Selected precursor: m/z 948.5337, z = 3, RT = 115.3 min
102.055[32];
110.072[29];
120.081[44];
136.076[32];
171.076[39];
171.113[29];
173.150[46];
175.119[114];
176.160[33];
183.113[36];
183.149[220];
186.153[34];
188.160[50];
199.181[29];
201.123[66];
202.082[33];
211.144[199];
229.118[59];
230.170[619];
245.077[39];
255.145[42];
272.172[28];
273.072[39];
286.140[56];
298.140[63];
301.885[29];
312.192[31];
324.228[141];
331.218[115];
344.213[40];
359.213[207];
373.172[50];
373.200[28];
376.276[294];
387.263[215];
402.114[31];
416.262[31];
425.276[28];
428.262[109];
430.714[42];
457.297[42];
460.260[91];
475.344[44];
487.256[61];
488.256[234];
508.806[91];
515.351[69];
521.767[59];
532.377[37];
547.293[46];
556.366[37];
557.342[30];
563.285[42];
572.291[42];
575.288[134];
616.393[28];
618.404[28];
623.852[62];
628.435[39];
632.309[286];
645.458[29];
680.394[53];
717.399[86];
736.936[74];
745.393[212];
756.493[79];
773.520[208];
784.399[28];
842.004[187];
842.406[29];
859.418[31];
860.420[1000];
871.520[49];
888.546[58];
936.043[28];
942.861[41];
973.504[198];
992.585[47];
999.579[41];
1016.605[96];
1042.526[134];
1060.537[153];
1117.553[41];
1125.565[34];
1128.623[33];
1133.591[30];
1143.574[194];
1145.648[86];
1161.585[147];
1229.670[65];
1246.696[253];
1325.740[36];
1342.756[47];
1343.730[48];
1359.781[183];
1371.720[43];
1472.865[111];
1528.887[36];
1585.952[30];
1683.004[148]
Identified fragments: 376.276 [y1], 532.377 [y2], 645.458 [y3], 773.520 [y4], 387.263 [y4^2+], 888.546 [y5], 1016.605 [y6], 508.806 [y6^2+], 1145.648 [y7], 1246.696 [y8], 623.852 [y8^2+], 1359.781 [y9], 680.394 [y9^2+], 1472.865 [y10], 736.936 [y10^2+], 1585.952 [y11], 1683.004 [y12], 842.004 [y12^2+], 936.043 [y14^2+], 992.585 [y15^2+], 359.213 [b1], 488.256 [b2], 575.288 [b3], 632.309 [b4], 745.393 [b5], 860.420 [b6], 973.504 [b7], 1060.537 [b8], 1161.585 [b9], 1371.720 [b11], 515.351 [y2-NH3], 628.435 [y3-NH3], 756.493 [y4-NH3], 871.520 [y5-NH3], 999.579 [y6-NH3], 1128.623 [y7-NH3], 1229.670 [y8-NH3], 1342.756 [y9-NH3], 842.406 [b6-H2O], 1042.526 [b8-H2O], 1143.574 [b9-H2O], 331.218 [a1], 460.260 [a2], 547.293 [a3], 717.399 [a5], 1133.591 [a9], 1343.730 [a11], 942.861 [precursor-NH3^3+], 171.113 [internal GL], 183.113 [internal LS-H2O], 183.149 [internal PI-CO], 201.123 [internal LS], 211.144 [internal PI], 229.118 [internal LD], 286.140 [internal GLD], 312.192 [internal TPI], 324.228 [internal PIL], 373.172 [internal SGLD], 425.276 [internal TPIL], 102.055 [imm. E], 230.170 [intact tag]
Call: (tmt)-EESGLDLSTPILITEQDQIRK(tmt)
Certainty: high
Mods: a TMT 6/10/11-plex tag on the N-terminus and a TMT 6/10/11-plex tag on K21
Chemical formula: C118[13C]8H213N29[15N]2O42
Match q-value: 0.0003
Measured neutral mass: 2842.579 Da

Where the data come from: The analysed material came from Mus musculus. Conditions of this sample: material: heart; mixed conditions: sexes and strains or genotypes in one TMT set; fraction: 3. Proteins were proteolysed with trypsin. Mass spectrometer Q Exactive HF, fragmentation HCD.